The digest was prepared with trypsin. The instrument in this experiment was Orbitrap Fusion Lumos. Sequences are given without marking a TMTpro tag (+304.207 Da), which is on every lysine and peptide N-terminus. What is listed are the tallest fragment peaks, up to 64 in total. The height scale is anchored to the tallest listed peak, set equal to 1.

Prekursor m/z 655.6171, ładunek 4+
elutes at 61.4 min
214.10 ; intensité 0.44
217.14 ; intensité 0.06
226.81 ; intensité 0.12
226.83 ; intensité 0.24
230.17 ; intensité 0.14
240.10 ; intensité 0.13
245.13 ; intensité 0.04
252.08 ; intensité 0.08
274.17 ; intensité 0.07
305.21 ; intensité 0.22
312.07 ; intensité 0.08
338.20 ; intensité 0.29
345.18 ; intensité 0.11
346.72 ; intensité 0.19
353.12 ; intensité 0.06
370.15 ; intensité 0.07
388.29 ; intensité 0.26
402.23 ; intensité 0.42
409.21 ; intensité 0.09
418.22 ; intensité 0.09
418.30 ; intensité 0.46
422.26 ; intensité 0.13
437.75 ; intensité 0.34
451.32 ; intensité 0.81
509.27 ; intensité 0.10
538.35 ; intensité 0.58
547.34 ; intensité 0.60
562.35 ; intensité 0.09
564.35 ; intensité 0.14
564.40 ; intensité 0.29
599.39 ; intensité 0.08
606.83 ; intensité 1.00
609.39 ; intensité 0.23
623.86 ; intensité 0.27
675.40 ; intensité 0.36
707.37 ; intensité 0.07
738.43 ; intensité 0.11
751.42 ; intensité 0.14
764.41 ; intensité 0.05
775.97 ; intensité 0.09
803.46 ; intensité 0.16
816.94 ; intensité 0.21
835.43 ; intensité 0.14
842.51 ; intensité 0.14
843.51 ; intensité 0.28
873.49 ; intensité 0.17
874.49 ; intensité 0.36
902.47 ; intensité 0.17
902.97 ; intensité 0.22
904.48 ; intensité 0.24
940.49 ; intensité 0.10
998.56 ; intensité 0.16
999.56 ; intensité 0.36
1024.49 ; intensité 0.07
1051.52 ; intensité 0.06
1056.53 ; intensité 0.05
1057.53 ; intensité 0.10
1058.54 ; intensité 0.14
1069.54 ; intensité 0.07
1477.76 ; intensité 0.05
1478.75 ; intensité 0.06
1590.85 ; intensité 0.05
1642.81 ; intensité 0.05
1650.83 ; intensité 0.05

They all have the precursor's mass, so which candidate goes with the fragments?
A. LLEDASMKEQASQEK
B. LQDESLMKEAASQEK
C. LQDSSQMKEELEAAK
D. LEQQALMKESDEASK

D (LEQQALMKESDEASK). b and y ions that find a matching peak: 2 for A, 2 for B, 2 for C and 15 for D.

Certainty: confident
Ion assignments:
305.21 → whole tag
418.30 → b1
451.32 → y1
538.35 → y2
547.34 → b2
609.39 → y3
675.40 → b3
738.43 → y4
751.42 → y8 2+
764.41 → int. KESD
775.97 → b8 2+
803.46 → b4
816.94 → y9 2+
873.49 → y10 2+
874.49 → b5
940.49 → y6
1051.52 → y7-H2O
1069.54 → y7